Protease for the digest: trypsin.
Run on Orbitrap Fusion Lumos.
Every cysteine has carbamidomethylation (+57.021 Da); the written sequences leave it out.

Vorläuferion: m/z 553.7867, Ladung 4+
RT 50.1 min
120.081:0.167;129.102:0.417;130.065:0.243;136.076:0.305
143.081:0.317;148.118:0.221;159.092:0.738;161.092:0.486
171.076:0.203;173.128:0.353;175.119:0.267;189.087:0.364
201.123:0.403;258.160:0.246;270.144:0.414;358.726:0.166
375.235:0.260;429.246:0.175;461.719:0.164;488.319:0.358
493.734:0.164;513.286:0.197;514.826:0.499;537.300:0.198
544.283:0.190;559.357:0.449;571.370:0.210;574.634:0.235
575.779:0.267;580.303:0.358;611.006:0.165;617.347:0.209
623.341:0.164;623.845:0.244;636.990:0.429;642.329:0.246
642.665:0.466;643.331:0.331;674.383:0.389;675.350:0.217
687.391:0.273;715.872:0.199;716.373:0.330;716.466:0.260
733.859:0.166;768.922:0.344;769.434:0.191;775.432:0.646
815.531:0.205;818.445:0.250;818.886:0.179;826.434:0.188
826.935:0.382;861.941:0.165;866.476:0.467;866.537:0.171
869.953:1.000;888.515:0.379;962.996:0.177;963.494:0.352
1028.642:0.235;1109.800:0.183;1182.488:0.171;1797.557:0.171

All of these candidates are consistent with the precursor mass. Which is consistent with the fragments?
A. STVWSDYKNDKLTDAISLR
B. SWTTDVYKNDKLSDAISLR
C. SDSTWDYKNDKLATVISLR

Answer: A
Tally of matched b and y ions: 17 for A, 5 for B and 4 for C.

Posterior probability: 99%
Ion assignments:
869.95: y15++
159.09: W immonium
775.43: y7
161.09: a2
642.67: y16+++ 13C
559.36: y5
270.14: b3-H2O
201.12: internal TV
674.38: y6
888.52: y8
189.09: b2
580.30: y15+++
488.32: y4
173.13: internal TV-CO
963.49: y16++ 13C
768.92: y13++
136.08: Y immonium
687.39: y12++
175.12: y1
375.24: y3
642.33: y16+++
623.85: y11++ 13C
675.35: y17+++
171.08: b2-H2O
826.43: y14++
963.00: y16++
623.34: y11++